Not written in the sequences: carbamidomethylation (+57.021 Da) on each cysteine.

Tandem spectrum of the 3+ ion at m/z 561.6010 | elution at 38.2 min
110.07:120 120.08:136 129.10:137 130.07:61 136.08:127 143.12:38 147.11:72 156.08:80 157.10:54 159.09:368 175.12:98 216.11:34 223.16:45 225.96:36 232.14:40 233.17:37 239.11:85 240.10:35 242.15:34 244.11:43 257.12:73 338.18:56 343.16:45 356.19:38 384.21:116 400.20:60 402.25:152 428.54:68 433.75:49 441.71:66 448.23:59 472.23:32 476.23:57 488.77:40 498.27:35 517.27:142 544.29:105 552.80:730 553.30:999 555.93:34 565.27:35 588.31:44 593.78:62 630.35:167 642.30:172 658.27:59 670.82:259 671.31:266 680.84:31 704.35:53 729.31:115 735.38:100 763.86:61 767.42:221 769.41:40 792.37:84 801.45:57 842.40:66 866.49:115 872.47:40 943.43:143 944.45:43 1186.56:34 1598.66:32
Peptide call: VGWGPGWTLAHCGER, 0.99
Modified residues: only the fixed ones
Molecular formula: C75H107N23O20S
Mass error: +1.7 ppm
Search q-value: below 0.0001
From protein: Nuclear pore complex protein Nup98-Nup96 (nup98, A0A2U9B6T9)
Position in protein: 1161-1175
Organism: Scophthalmus maximus
Neutral mass: 1681.781 Da
Labelled peaks: 110.07: immonium H | 129.10: a2 | 157.10: b2 | 159.09: immonium W | 175.12: y1 | 400.20: b4 | 472.23: y8^2 | 555.93: precursor-NH3^3 | 565.27: y9^2 | 593.78: y10^2 | 642.30: y11^2 | 658.27: y5 | 670.82: y12^2 | 671.31: y12^2 isotope | 729.31: y6 | 763.86: y13^2 | 792.37: y14^2 | 842.40: y7

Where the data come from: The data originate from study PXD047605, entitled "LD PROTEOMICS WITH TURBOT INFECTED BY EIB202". Taxonomy: Scophthalmus maximus. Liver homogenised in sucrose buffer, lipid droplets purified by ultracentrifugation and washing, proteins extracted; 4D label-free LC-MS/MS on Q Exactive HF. Sample details: material: liver lipid droplets; time: 48 hours post-injection; treatment: PBS injection (control). The peptides result from digestion with trypsin. Fragment spectra were generated by HCD and measured on Q Exactive HF.